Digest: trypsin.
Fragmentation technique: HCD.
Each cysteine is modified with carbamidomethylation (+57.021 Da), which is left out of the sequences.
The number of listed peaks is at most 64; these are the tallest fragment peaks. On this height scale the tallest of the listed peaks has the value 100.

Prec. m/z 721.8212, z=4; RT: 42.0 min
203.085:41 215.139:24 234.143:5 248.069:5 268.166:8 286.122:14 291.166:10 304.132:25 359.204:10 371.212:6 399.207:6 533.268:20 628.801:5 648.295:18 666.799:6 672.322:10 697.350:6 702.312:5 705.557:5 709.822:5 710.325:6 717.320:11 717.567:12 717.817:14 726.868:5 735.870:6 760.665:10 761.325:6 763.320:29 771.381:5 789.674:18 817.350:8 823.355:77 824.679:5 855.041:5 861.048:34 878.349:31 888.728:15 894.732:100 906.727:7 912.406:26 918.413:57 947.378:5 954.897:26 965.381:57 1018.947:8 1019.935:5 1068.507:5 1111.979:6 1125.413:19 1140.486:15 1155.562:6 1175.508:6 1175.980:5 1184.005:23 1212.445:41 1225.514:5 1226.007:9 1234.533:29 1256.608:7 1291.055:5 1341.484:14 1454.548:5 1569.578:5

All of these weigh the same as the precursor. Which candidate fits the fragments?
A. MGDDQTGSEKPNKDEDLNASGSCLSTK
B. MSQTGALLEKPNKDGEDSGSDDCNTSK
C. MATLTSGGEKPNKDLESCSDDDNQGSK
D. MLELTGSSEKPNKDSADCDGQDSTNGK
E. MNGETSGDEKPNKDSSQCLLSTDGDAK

C
Matched b and y ions stand at 2 for A, 2 for B, 24 for C, 1 for D and 1 for E.

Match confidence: 0.99
Assigned peaks: 203.085 (b2) | 215.139 (int. TL) | 234.143 (y2) | 248.069 (int. SC) | 286.122 (b3-H2O) | 291.166 (y3) | 304.132 (b3) | 399.207 (b4-H2O) | 533.268 (y5) | 648.295 (y6) | 697.350 (int. PNKDLE) | 717.320 (precursor-H2O++++) | 717.567 (precursor-NH3++++) | 717.817 (precursor-NH3++++ 13C) | 760.665 (y21+++) | 763.320 (y7) | 789.674 (y22+++) | 823.355 (y23+++) | 861.048 (y24+++) | 878.349 (y8) | 894.732 (y25+++) | 918.413 (y26+++) | 947.378 (y9-H2O) | 954.897 (y17++) | 965.381 (y9) | 1018.947 (y18++) | 1111.979 (y20++) | 1125.413 (y10) | 1140.486 (y21++) | 1184.005 (y22++) | 1212.445 (y11) | 1225.514 (y23-H2O++) | 1226.007 (y23-NH3++) | 1234.533 (y23++) | 1341.484 (y12)